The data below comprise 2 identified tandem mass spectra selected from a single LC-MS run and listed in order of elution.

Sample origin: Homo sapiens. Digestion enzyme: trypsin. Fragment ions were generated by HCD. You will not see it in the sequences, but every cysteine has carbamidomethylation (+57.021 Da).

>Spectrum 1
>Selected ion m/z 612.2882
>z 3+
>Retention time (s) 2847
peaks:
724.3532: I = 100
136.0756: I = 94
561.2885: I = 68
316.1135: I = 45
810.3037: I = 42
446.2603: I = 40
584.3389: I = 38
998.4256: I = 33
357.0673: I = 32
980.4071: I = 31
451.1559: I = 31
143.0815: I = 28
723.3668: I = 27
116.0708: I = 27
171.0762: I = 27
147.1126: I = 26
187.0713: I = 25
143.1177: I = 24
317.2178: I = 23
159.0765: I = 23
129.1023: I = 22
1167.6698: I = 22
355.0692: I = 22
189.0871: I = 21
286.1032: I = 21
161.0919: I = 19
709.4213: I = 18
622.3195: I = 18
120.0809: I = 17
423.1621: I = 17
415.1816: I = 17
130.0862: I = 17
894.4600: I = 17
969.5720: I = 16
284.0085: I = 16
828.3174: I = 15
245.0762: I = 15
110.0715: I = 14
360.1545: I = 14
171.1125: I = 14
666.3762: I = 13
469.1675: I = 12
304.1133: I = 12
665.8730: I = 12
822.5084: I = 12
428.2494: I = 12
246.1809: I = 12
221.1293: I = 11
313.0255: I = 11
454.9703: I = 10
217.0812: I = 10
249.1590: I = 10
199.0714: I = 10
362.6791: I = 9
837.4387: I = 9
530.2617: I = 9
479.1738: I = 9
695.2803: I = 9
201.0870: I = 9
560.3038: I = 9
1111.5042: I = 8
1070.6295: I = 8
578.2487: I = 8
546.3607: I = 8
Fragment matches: 110.0715: imm(H), 120.0809: imm(F), 129.1023: y1-H2O, 130.0862: y1-NH3, 136.0756: imm(Y), 143.1177: internal-LG-CO, 147.1126: y1, 171.1125: internal-LG, 201.0870: internal-EA, 217.0812: a2, 245.0762: b2, 246.1809: y2, 304.1133: a3, 316.1135: internal-N[+0.9840]EA, 317.2178: y3, 360.1545: internal-PFD, 362.6791: y6 2+, 415.1816: internal-N[+0.9840]EAV, 428.2494: y4-H2O, 446.2603: y4, 451.1559: b4-H2O, 469.1675: b4, 479.1738: internal-YN[+0.9840]EA, 530.2617: internal-PFDLG, 561.2885: y5, 695.2803: b6-H2O, 724.3532: y6, 810.3037: b7-H2O, 828.3174: b7, 837.4387: y7, 894.4600: y8, 980.4071: b9-H2O, 998.4256: b9, 1111.5042: b10
Peptide call: EDSHPFDLGLYN[+0.9840]EAVK
Confidence: near certain, 99%

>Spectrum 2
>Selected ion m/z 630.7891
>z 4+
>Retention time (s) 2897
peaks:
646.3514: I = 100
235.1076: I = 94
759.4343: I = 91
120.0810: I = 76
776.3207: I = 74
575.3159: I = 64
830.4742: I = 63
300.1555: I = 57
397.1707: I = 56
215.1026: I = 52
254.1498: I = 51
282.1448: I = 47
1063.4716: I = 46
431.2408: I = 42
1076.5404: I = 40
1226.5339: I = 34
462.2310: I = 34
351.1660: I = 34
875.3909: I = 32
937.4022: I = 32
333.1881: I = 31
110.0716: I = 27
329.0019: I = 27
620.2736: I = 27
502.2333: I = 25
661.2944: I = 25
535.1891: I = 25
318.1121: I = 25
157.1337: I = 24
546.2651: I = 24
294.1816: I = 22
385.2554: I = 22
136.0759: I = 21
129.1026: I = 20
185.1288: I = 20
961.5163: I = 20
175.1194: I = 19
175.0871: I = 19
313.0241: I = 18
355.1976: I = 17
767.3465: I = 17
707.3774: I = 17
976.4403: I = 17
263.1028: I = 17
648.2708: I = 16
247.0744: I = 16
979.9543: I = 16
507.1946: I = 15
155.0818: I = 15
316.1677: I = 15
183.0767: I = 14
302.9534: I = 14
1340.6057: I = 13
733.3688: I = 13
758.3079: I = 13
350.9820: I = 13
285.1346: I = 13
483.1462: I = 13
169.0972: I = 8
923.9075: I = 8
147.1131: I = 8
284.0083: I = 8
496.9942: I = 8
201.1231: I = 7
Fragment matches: 110.0716: imm(H), 120.0810: imm(F), 129.1026: y1-H2O, 136.0759: imm(Y), 147.1131: y1, 155.0818: a2, 183.0767: b2, 254.1498: a3, 282.1448: b3, 294.1816: y2, 397.1707: b4, 431.2408: y3, 483.1462: internal-DDDH, 546.2651: y4, 661.2944: y5, 758.3079: y6-H2O, 767.3465: y13 2+, 776.3207: y6, 875.3909: y7, 923.9075: y16-NH3 2+, 976.4403: y8, 979.9543: y17-H2O 2+, 1063.4716: y9, 1226.5339: y10
Peptide call: [-17.0265]-QAVDFLSNEGHIYSTVDDDHFK
Confidence: near certain, 99%